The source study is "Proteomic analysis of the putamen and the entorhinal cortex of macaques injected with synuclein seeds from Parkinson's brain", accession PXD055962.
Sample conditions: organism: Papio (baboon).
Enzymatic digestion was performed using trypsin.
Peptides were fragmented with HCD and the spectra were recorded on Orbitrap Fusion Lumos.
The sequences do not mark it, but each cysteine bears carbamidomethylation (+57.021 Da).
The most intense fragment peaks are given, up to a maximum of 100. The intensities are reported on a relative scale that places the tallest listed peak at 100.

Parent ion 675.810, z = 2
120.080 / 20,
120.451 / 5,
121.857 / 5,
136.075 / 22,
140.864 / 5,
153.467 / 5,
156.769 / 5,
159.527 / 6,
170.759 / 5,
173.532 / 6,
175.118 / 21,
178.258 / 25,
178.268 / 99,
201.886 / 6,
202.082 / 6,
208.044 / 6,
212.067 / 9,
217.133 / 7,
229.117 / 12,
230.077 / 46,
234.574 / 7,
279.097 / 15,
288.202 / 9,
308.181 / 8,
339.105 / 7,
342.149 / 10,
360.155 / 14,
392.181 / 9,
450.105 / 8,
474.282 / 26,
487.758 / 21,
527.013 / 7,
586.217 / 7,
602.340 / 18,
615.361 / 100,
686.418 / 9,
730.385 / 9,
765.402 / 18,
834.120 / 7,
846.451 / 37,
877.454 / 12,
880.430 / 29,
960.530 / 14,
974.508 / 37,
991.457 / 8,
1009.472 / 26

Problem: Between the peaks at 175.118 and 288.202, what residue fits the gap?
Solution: The step is 113.084; leucine or isoleucine (L/I) has residue mass 113.084 and matches it.

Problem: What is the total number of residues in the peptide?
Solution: 10 residues.

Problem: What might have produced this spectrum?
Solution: (-17.03)-QMVEDYQWLR (high, 99%)

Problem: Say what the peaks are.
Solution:
136.075  imm(Y)
175.118  y1
288.202  y2
342.149  b3
474.282  y3
586.217  b5
602.340  y4
765.402  y5
880.430  y6
991.457  y7-H2O
1009.472  y7
Probable co-eluting peptide: DNFPFDPPFVR (2+), giving b2 230.077, y5 615.361, y6 730.385, y7 877.454, y8 974.508